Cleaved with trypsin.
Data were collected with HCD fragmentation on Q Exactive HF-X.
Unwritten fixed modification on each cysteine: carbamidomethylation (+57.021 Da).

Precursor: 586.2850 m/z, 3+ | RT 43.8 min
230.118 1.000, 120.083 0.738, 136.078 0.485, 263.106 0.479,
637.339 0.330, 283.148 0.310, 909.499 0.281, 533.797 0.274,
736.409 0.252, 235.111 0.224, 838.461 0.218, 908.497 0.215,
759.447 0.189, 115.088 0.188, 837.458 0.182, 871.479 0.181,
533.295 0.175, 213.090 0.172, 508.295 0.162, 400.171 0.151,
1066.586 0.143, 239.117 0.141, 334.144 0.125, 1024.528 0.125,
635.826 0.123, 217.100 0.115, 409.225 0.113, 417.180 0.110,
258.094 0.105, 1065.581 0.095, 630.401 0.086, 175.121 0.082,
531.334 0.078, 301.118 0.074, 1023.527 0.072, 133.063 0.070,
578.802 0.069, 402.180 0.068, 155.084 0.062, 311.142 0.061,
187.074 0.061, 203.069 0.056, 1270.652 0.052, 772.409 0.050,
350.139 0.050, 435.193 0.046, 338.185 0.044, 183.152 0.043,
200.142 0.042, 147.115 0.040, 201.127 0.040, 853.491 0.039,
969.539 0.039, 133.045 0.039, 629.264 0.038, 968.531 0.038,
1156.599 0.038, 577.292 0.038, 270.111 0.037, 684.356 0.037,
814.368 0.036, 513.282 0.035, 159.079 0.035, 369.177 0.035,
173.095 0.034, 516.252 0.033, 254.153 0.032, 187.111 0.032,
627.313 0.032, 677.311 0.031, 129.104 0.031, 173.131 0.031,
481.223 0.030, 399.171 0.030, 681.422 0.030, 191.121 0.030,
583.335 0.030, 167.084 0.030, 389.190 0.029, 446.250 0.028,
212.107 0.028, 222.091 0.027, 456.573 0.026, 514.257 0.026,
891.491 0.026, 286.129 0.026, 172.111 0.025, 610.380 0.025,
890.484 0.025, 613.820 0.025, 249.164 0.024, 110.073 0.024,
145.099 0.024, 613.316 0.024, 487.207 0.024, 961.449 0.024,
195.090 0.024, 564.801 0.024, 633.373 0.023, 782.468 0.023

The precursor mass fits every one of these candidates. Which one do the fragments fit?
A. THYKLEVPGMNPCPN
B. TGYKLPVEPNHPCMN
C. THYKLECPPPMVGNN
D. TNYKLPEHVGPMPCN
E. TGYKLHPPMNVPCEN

A, peptide THYKLEVPGMNPCPN. The b and y ion matches total 13 for A, 3 for B, 4 for C, 2 for D and 2 for E.

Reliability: confident
Labelled peaks: 110.073: imm. H, 133.045: imm. C(cam), 133.063: y1, 136.078: imm. Y, 212.107: y2-H2O, 213.090: y2-NH3, 230.118: y2, 239.117: b2, 254.153: internal VPG, 400.171: internal PGMN, 402.180: b3, 487.207: y4, 513.282: b9(2+), 578.802: b10(2+), 627.313: b11-NH3(2+), 635.826: b11(2+), 684.356: b12(2+), 772.409: b6, 871.479: b7, 968.531: b8, 969.539: b8+i, 1156.599: b10, 1270.652: b11